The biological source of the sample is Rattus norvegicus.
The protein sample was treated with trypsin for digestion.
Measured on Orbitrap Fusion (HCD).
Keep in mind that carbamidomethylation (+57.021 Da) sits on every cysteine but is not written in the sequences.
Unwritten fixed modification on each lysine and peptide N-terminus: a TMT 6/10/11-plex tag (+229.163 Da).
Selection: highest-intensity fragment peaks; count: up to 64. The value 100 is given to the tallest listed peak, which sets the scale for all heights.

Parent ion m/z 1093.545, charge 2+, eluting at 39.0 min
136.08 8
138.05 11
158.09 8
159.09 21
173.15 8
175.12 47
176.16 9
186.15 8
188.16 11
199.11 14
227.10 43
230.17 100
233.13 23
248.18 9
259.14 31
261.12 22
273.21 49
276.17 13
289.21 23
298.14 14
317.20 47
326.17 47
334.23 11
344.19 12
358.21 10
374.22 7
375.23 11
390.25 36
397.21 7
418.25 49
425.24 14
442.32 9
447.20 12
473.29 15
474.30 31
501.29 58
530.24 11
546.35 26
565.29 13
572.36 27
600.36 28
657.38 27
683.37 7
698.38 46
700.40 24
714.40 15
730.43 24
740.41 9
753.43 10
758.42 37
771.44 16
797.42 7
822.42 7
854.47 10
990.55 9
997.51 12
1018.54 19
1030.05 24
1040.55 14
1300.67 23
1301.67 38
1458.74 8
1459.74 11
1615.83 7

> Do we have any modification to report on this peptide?
Yes. Modification list: oxidation on M3 and oxidation on M10.

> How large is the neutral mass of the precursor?
2185.075 Da, i.e. (m/z − 1.00728) × 2.

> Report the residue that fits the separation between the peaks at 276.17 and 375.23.
Observed 99.06, residue mass 99.07, matched to valine (V).

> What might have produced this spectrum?
- STM(+15.99)VGTPYWM(+15.99)APEVVTR: 0.99

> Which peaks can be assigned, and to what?
Imm-Y at 136.08; y1-NH3+ at 158.09; Imm-W at 159.09; y1+ at 175.12; intact tag at 230.17; y2-NH3+ at 259.14; y2+ at 276.17; a1+ at 289.21; APE internal at 298.14; b1+ at 317.20; PEV internal at 326.17; y3-NH3+ at 358.21; y3+ at 375.23; a2+ at 390.25; APEV internal at 397.21; b2+ at 418.25; PEVV internal at 425.24; PYW internal at 447.20; y4+ at 474.30; b3-CH4SO+ at 501.29; b3+ at 565.29; b4-CH4SO+ at 600.36; b5-CH4SO+ at 657.38; y6-NH3+ at 683.37; y6+ at 700.40; y7-H2O+ at 753.43; b6-CH4SO+ at 758.42; y7+ at 771.44; b6+ at 822.42; y8-CH4SO+ at 854.47; b8-CH4SO+ at 1018.54; y9-CH4SO+ at 1040.55; y11-CH4SO+ at 1300.67; y13-CH4SO+ at 1458.74; y13-CH4SO+ isotope at 1459.74